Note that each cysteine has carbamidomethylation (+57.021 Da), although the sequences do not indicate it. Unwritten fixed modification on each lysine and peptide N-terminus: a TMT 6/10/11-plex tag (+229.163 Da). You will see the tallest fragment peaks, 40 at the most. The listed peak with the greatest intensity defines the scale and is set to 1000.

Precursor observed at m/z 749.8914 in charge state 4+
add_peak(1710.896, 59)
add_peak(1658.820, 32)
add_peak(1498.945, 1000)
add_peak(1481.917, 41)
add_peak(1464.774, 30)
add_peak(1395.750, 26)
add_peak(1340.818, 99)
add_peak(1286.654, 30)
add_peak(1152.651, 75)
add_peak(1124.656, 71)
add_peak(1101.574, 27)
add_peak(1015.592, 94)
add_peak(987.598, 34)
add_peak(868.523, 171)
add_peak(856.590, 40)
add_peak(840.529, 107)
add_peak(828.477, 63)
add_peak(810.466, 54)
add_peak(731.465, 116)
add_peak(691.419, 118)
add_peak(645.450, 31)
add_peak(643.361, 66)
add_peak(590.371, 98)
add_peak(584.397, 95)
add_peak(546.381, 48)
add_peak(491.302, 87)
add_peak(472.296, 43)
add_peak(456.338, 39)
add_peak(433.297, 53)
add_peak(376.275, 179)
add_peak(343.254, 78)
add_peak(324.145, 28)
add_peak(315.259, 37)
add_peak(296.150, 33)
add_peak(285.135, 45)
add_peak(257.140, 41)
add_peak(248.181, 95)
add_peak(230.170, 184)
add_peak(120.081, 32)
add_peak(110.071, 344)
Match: LIQFHFHWGSLDGQGSEHTVDK
Reliability: 99%
Explained intensity: 62%
Bond coverage: 16 of 21
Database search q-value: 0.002
Neutral mass: 2995.536 Da
Matched peaks: 110.071 -> imm. H; 230.170 -> tag ion; 376.275 -> y1; 868.523 -> b5; 691.419 -> y4; 731.465 -> b4; 840.529 -> a5; 590.371 -> y3; 584.397 -> b3; 1015.592 -> b6; 491.302 -> y2; 343.254 -> b1; 1152.651 -> b7; 1124.656 -> a7; 828.477 -> y5; 1710.896 -> b12; 810.466 -> y5-H2O; 285.135 -> internal-FH; 257.140 -> internal-FH-CO; 456.338 -> b2; 315.259 -> a1; 987.598 -> a6; 296.150 -> internal-HW-CO; 1658.820 -> y14; 120.081 -> imm. F; 1286.654 -> y10; 1464.774 -> b10-H2O; 324.145 -> internal-HW; 1101.574 -> y8; 1395.750 -> b9

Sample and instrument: Species: Homo sapiens. Digestion was done with trypsin. These spectra were measured on Q Exactive HF-X. The software merged each recognised isotope cluster into one peak at charge 1.